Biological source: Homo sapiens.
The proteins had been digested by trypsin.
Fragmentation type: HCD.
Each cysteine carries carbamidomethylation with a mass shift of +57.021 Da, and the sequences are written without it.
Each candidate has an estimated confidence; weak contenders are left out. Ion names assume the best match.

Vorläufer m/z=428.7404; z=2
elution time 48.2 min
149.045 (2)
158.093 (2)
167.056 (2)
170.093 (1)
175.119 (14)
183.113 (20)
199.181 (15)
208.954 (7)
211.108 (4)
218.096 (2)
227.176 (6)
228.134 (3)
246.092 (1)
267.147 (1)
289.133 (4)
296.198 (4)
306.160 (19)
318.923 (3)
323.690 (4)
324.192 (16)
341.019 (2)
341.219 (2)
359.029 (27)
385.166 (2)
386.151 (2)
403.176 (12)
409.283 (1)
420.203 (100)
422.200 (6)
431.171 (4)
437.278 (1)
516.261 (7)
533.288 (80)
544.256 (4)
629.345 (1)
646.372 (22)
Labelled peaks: y1 +R at 175.12 | y2 +M at 306.16 | y3 +N at 420.20 | y4 +L at 533.29 | y4++ at 267.15 | y5 +L at 646.37 | y5++ at 323.69 | b2 +[Gln->pyro-Glu]-QV at 211.11 | b3 +L at 324.19 | b4 +L at 437.28 | y1-NH3 at 158.09 | y2-NH3 at 289.13 | y3-NH3 at 403.18 | y4-NH3 at 516.26 | y5-NH3 at 629.35 | a2 at 183.11 | a3 at 296.20 | a4 at 409.28 | internal-LL-CO at 199.18 | internal-NM-CO at 218.10 | internal-LL at 227.18 | internal-LN at 228.13 | internal-NM at 246.09 | internal-LLN at 341.22
Rank 1: [Gln->pyro-Glu]-QVLLNMR (99%)
Molecular formula: C37H65N11O10S; Share of listed intensity explained: 85%; Bonds covered: 5 of 6; Protein match: Tyrosine-protein phosphatase non-receptor type 2 (PTPN2, P17706); Residues: 246-252; Organism: Homo sapiens; Residues whose order the peaks leave open: Q1-V2